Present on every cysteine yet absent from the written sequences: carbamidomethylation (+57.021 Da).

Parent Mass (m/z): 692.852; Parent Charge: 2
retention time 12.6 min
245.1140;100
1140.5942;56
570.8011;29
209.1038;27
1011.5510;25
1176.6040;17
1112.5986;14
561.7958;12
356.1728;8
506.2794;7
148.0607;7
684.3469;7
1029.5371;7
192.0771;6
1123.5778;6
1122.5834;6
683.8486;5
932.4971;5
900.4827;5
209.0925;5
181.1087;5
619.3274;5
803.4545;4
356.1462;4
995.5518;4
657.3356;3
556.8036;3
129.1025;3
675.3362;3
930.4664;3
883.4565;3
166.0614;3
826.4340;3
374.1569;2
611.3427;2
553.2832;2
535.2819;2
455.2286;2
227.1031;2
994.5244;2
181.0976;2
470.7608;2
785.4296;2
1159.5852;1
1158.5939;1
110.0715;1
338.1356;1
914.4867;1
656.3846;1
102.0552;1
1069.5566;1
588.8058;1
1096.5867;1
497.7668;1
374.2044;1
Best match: AHFVRTNGKEPE (confidence 99%)
Elemental formula: C60H93N19O19
Calculated monoisotopic mass: 1383.6895 Da
Backbone bonds with an ion: 10 of 11
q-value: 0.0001
From protein: Large ribosomal subunit protein eL21 (RPL21, P46778)
Residues: 138-149
Organism: Homo sapiens
Precursor neutral mass: 1383.689 Da
Order not fixed by the main ion series: T6-N7
Fragment matches:
immonium E 102.0552
immonium H 110.0715
y1 148.0607
a2 181.1087
b2 209.1038
y2-H2O 227.1031
y2 245.1140
y3-H2O 356.1462
b3 356.1728
y3 374.1569
b9-NH3(2+) 497.7668
b9(2+) 506.2794
b10-H2O(2+) 561.7958
b10(2+) 570.8011
y10(2+) 588.8058
b5 611.3427
b11(2+) 619.3274
y11(2+) 657.3356
precursor-H2O(2+) 683.8486
precursor-NH3(2+) 684.3469
b7 826.4340
b8 883.4565
y8 930.4664
b9-NH3 994.5244
b9 1011.5510
y9 1029.5371
a10 1112.5986
b10-H2O 1122.5834
b10-NH3 1123.5778
b10 1140.5942
y10-H2O 1158.5939
y10-NH3 1159.5852
y10 1176.6040

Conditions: The biological source of the sample is Homo sapiens. Conditions of this sample: material: cell lysate affinity pull-down; extract: anti-HA pull-down. The proteins underwent Glu-C digestion. MS instrument: Orbitrap Fusion Lumos | fragmentation: HCD.